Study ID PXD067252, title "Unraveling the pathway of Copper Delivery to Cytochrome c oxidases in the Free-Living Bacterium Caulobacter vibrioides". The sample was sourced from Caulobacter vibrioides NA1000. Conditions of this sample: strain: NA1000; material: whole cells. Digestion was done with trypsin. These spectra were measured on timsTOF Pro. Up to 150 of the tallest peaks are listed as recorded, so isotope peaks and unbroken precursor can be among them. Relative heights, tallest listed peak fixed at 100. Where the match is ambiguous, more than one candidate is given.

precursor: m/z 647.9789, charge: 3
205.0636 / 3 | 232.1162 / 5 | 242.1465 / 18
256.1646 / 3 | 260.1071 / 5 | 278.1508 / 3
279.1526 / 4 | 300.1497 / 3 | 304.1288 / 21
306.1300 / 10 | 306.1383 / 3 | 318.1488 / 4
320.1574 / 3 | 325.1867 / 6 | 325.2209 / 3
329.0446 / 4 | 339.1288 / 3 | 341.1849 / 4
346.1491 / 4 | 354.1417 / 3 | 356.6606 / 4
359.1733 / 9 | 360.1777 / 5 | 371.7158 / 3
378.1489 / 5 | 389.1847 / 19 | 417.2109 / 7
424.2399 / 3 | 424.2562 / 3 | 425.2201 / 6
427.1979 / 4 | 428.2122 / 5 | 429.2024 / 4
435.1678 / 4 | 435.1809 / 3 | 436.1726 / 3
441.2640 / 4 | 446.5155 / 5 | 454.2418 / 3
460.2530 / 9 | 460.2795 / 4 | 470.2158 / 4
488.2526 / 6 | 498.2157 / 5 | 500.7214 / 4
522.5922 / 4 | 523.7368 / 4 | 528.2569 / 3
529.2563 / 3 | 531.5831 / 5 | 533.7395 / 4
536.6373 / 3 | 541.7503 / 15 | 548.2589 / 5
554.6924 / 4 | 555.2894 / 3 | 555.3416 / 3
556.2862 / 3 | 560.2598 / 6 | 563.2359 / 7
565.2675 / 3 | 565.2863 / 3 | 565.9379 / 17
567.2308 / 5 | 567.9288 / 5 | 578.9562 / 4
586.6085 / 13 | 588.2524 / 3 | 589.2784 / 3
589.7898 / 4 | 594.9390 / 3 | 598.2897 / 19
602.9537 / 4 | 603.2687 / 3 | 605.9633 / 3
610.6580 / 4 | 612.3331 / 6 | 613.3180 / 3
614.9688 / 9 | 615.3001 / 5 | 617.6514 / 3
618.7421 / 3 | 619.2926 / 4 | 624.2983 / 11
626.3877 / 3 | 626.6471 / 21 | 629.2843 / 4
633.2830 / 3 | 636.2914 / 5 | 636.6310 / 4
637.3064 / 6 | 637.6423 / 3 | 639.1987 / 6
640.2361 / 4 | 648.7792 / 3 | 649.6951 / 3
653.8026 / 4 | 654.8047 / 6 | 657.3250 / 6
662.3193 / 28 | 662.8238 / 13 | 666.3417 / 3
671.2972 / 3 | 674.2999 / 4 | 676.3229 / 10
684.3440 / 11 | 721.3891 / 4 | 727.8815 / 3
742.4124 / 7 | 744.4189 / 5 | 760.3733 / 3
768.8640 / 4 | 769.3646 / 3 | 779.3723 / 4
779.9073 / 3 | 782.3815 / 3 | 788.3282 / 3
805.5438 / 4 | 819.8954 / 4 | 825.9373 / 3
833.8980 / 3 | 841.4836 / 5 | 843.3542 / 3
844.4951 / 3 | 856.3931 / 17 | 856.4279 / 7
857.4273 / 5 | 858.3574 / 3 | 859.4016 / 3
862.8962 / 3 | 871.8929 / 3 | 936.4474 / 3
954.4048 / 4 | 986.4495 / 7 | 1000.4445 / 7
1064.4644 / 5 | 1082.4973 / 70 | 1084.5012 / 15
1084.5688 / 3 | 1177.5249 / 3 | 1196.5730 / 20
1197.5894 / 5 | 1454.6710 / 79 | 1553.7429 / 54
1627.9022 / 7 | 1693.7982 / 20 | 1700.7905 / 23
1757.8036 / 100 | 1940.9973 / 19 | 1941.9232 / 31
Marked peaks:
  278.1508 y2
  684.3440 y5
  856.3931 y7
  1082.4973 y9
  541.7503 y9^2+
  598.2897 y10^2+
  662.3193 y11^2+
  1454.6710 y12
  1553.7429 y13
  1700.7905 y14
  1757.8036 y15
  586.6085 y15^3+
  624.2983 y16^3+
  242.1465 b3
  389.1847 b4
  488.2526 b5
  619.2926 b6
  666.3417 y5-H2O
  589.2784 y10-H2O^2+
  653.8026 y11-NH3^2+
  768.8640 y13-NH3^2+
  1693.7982 y15-CH4SO
  325.1867 b4-CH4SO
  424.2562 b5-CH4SO
  626.6471 parent-CH4SO^3+
  1941.9232 parent
  205.0636 internal-GM(ox)
  260.1071 internal-MQ
  318.1488 internal-LGM(ox)
  359.1733 internal-VMQ
  378.1489 internal-M(ox)VM
  662.8238 y11^2+ 13C
  769.3646 y13-NH3^2+ 13C
Proposed peptide: ALGM(ox)VMQLPEGDRYSMK (0.99)
PTMs: oxidation on M4
Monoisotopic mass: 1940.9158 Da
Mass error: -0.5 ppm
Matched intensity: 52%
Cleavages seen: 11 of 16
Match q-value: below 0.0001
Protein: ATP-dependent zinc metalloprotease FtsH (ftsH, B8H444)
Residues: 441-457
Species: Caulobacter vibrioides
Precursor neutral mass: 1940.915 Da